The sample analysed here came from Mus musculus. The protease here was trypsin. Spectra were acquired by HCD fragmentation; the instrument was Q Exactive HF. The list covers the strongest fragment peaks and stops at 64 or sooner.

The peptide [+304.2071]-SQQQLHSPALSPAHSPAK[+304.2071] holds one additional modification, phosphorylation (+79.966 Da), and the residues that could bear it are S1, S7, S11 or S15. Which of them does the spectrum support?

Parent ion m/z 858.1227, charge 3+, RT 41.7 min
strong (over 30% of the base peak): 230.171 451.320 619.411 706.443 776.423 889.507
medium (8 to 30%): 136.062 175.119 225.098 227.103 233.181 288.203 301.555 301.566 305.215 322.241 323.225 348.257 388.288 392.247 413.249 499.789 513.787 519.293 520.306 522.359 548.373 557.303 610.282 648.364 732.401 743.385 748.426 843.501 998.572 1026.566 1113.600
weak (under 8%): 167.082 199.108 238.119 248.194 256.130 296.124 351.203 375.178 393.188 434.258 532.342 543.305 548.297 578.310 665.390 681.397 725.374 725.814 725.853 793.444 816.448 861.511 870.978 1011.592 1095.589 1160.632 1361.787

The position is S11, as in [+304.2071]-SQQQLHSPALS[+79.9663]PAHSPAK[+304.2071]. b_7 2+ at 557.303 and b_7 at 1113.600: consistent with S11, not with S7. Checked against y_4 at 706.443, y_5 at 843.501 and y_7 at 1011.592: S11 fits, no fit for S15. The assignment to S11 agrees with b_1 at 392.247, b_4 at 776.423 and b_5 at 889.507, while the assignment to S1 does not.

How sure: near certain
Interpreted peaks:
ion	m/z
y_1 +K[+304.2071]	451.320
y_2 +A	522.359
y_3 +P	619.411
y_4 +S	706.443
y_5 +H	843.501
y_7 +PA	1011.592
b_1 +[+304.2071]-S	392.247
b_2 +Q	520.306
b_3 +Q	648.364
b_4 +Q	776.423
b_5 +L	889.507
b_6 +H	1026.566
b_6 2+	513.787
b_7 +S	1113.600
b_7 2+	557.303
y_5-H2O 2+	413.249
y_11-H3PO4	1361.787
y_11-H3PO4 2+	681.397
y_13-H3PO4 2+	793.444
b_7-H2O	1095.589
b_7-H2O 2+	548.297
b_11-H3PO4 2+	732.401
b_13-H3PO4 2+	816.448
a_4	748.426
a_5	861.511
a_6	998.572
internal HS	225.098
internal SPA-H2O	238.119
internal SPA	256.130
internal HSPA	393.188
intact tag	305.215